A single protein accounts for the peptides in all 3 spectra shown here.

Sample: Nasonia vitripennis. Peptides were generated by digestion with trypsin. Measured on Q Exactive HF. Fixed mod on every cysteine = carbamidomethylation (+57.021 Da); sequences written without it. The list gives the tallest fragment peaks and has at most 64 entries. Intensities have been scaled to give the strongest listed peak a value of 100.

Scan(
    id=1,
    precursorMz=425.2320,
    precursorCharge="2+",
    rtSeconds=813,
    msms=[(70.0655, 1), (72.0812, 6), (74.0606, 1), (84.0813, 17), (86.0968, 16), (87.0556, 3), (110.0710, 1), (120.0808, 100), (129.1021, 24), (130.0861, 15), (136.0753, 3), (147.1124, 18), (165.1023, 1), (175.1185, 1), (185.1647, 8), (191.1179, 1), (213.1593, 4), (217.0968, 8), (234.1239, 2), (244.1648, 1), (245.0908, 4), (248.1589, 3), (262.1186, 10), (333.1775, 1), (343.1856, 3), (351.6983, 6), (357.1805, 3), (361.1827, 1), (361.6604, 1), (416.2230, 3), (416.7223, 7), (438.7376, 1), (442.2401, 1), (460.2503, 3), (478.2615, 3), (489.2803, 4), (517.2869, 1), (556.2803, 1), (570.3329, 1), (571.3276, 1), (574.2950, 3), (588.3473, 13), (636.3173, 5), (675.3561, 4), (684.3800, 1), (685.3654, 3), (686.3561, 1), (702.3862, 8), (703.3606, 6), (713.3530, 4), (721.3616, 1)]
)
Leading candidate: FNVRGEK, probability 0.99
Peaks accounted for:
ion	m/z
y1+	147.11
y3+	333.18
y4+	489.28
y5+	588.35
y6+	702.39
y6++	351.70
b2+	262.12
b3+	361.18
b4+	517.29
b6+	703.36
y1-H2O+	129.10
y1-NH3+	130.09
y5-H2O+	570.33
y5-NH3+	571.33
y6-H2O+	684.38
y6-NH3+	685.37
y6-NH3++	343.19
b2-NH3+	245.09
a2+	234.12
a6+	675.36
p-H2O++	416.22
p-NH3++	416.72
internal-VRGE	442.24
V immonium	72.08
K-NH3 immonium	84.08
N immonium	87.06
F immonium	120.08

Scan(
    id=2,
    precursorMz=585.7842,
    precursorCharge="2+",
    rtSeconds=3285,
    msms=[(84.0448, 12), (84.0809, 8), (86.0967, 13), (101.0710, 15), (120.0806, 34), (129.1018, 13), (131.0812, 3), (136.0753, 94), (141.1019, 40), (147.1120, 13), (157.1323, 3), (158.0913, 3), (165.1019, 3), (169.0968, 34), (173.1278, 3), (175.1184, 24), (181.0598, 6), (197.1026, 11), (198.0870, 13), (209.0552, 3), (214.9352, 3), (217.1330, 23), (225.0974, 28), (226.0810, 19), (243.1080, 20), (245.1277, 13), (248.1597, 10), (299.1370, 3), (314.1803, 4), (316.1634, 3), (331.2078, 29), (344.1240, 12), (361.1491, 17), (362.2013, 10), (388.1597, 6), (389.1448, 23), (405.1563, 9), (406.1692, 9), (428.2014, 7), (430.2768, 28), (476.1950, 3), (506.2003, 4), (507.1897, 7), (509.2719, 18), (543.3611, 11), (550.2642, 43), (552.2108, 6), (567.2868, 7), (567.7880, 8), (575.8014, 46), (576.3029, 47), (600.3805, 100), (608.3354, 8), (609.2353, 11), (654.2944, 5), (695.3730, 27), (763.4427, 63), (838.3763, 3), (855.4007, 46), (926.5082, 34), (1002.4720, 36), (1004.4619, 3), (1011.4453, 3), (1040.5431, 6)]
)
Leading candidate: APFCSVFNTK, probability 0.99
Peaks accounted for:
ion	m/z
y1+	147.11
y2+	248.16
y3+	362.20
y4+	509.27
y5+	608.34
y6+	695.37
y7+	855.40
y7++	428.20
y8+	1002.47
y9++	550.26
b2+	169.10
b3+	316.16
b4+	476.20
y1-H2O+	129.10
y7-NH3+	838.38
a2+	141.10
internal-PFC	405.16
K-NH3 immonium	84.08
F immonium	120.08
Further peaks fit a co-eluting peptide: QNYYGLVGVR, 2+, precursor 584.81. Ions: y1+ 175.12, b2+ 243.11, y3+ 331.21, b3+ 406.17, y4+ 430.28, y5+ 543.36, y6+ 600.38, y7+ 763.44, y8+ 926.51, y9+ 1040.54

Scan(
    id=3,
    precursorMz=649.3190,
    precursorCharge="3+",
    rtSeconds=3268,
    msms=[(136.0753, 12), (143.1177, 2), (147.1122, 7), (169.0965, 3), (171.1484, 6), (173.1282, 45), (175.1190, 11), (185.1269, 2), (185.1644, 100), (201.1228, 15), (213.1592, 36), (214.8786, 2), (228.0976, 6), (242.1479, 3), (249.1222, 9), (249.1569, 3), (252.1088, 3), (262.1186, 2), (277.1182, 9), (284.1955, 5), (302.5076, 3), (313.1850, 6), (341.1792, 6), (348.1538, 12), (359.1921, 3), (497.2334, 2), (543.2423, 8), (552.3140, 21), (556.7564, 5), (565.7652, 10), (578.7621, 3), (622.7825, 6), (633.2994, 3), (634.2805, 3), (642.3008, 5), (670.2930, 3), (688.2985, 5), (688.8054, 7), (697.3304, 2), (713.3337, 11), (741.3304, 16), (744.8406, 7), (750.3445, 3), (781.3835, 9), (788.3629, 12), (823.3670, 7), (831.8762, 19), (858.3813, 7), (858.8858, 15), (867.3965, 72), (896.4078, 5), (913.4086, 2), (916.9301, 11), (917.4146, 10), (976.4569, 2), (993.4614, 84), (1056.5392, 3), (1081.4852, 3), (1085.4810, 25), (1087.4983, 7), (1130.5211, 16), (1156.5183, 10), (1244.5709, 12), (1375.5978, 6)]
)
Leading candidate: LVASSLMNHPDNDYLTR, probability 0.99
Peaks accounted for:
ion	m/z
y1+	175.12
y4+	552.31
y6+	781.38
y7+	896.41
y8+	993.46
y8++	497.23
y9+	1130.52
y9++	565.77
y10+	1244.57
y10++	622.78
y11+	1375.60
y11++	688.30
y12++	744.84
y13++	788.36
y14++	831.88
y15++	867.40
y16++	916.93
b2+	213.16
b3+	284.20
y9-H2O++	556.76
y14-NH3++	823.37
y15-H2O++	858.38
y15-NH3++	858.89
b13-H2O++	688.81
a2+	185.16
internal-SL-CO	173.13
internal-SL	201.12
internal-NH	252.11
internal-ASSL	359.19
Y immonium	136.08

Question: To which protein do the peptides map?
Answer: Uncharacterized protein (100118159, A0A7M7G394).

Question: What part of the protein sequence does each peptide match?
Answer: FNVRGEK (171-177), APFCSVFNTK (272-281), LVASSLMNHPDNDYLTR (285-301).

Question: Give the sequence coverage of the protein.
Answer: 34 of 408 residues, which is 8%.